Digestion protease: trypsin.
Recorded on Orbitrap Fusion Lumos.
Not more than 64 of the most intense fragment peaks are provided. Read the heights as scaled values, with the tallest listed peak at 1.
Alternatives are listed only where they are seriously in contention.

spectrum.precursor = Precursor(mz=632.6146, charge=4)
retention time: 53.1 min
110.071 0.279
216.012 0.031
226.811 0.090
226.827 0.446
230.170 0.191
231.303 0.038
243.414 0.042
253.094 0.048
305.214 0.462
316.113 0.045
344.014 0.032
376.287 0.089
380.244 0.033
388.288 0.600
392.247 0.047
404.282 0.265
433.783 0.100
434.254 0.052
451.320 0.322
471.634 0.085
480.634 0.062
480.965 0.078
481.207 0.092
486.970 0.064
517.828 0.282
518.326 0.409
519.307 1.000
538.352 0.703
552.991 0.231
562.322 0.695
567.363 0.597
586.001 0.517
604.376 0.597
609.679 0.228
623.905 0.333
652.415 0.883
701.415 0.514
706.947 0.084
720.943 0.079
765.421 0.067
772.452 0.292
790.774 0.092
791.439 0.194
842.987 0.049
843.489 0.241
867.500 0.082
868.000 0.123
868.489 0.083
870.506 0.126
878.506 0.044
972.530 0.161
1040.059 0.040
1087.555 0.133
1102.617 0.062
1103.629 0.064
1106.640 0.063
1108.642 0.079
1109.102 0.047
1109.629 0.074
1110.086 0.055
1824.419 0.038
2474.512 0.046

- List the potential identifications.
  [+304.2071]-EK[+304.2071]PAVLGHDEAAYSK[+304.2071], 0.99

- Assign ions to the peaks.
  519.307,b9^3
652.415,b7^2
538.352,y2
562.322,b10^3
567.363,b5^2
586.001,b11^3
701.415,y3
305.214,intact tag
623.905,b6^2
451.320,y1
772.452,y4
517.828,b4^2
110.071,imm(H)
843.489,y5
609.679,b12^3
972.530,y6
1087.555,y7
433.783,b2^2
720.943,b8^2
480.965,b8^3
434.254,b1
842.987,b10^2
253.094,internal HD
316.113,internal DEA
878.506,b11^2

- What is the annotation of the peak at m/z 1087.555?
  Identity of m/z 1087.555: y7 - the last 7 residues (DEAAYSK), charge 1+.

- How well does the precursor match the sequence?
  The calculated m/z is 632.6139, so the error is +1.2 ppm.

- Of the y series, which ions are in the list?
  y1, y2, y3, y4, y5, y6 and y7.